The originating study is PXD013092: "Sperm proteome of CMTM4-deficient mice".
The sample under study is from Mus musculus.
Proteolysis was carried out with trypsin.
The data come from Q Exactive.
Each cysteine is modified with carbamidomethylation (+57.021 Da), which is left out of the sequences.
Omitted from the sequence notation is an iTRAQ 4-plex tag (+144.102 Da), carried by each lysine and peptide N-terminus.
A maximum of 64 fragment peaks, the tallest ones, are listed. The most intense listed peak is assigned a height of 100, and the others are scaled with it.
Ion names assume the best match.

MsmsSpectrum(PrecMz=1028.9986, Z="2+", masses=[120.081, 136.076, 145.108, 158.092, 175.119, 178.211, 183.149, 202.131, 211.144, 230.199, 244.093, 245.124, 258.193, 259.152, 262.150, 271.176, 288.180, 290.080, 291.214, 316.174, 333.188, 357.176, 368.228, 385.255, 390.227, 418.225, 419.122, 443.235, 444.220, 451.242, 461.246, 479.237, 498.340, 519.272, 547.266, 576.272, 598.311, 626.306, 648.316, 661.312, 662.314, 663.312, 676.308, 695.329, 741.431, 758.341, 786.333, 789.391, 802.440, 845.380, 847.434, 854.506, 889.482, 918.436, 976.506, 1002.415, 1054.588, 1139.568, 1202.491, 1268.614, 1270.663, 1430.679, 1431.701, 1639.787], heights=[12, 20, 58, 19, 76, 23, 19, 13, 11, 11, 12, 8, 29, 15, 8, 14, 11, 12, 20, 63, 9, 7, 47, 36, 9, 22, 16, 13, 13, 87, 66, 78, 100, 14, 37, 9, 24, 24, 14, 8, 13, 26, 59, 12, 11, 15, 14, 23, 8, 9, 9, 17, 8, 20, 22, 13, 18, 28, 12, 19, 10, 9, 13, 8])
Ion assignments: 175.119 y1+; 262.150 y2+; 333.188 y3+; 461.246 y4+; 576.272 y5+; 802.440 y7+; 976.506 y9+; 1139.568 y10+; 1268.614 y11+; 1639.787 y14+; 258.193 b1+; 418.225 b2+; 547.266 b3+; 676.308 b4+; 789.391 b5+; 918.436 b6+; 158.092 y1-NH3+; 245.124 y2-NH3+; 443.235 y4-H2O+; 444.220 y4-NH3+; 230.199 a1+; 390.227 a2+; 519.272 a3+; 648.316 a4+; 357.176 internal LDQ; 419.122 internal CEE; 136.076 imm(Y); 145.108 tag ion
Candidate sequences:
1. LCEELEYSSLLDQASR - very strong
Formula: C84[13C]3H141N22[15N]O32S | Theoretical neutral mass: 2055.9905 Da | Precursor error: -3.8 ppm | Intensity explained: 43% | Cleavages seen: 13 of 15 | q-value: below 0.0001 | Protein: Oxysterol-binding protein (Osbpl7, A2A716)